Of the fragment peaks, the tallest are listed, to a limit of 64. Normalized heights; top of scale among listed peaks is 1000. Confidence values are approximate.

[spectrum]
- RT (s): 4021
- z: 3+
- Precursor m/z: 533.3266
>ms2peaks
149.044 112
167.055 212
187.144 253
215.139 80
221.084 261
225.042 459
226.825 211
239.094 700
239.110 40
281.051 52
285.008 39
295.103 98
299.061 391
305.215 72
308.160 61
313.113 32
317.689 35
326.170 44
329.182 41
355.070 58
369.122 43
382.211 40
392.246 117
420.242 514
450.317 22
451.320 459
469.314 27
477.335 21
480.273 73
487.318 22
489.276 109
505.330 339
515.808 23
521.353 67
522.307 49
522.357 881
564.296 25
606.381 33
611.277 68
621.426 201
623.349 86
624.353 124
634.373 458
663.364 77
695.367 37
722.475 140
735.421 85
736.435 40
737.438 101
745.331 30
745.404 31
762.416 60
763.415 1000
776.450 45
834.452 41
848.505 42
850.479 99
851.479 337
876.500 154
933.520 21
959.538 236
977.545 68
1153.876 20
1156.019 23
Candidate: [TMTpro]-SLEEITVAK[TMTpro]
ID confidence: 0.99
Other possibilities: nothing close
Precursor error: -0.2 ppm | Bonds covered: 8 of 8 | Source protein: Uncharacterized protein (Bd2351, Q6MKN7) | Protein's organism: Bdellovibrio bacteriovorus
Identified fragments:
187.144  int(IT-28)
215.139  int(IT)
305.215  intact tag
392.246  b1
451.320  y1
477.335  a2
487.318  b2-18
505.330  b2
522.357  y2
606.381  a3
621.426  y3
634.373  b3
722.475  y4
735.421  a4
745.404  b4-18
763.415  b4
848.505  a5
876.500  b5
959.538  b6-18
977.545  b6

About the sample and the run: Species of origin: Bdellovibrio bacteriovorus HD100. Recorded for this sample: strain: HD100 and K-12 MG1655; material: cell pellet; genotype: wild type; medium: Ca/HEPES buffer. The sample was digested using trypsin. Instrument | Orbitrap Fusion Lumos.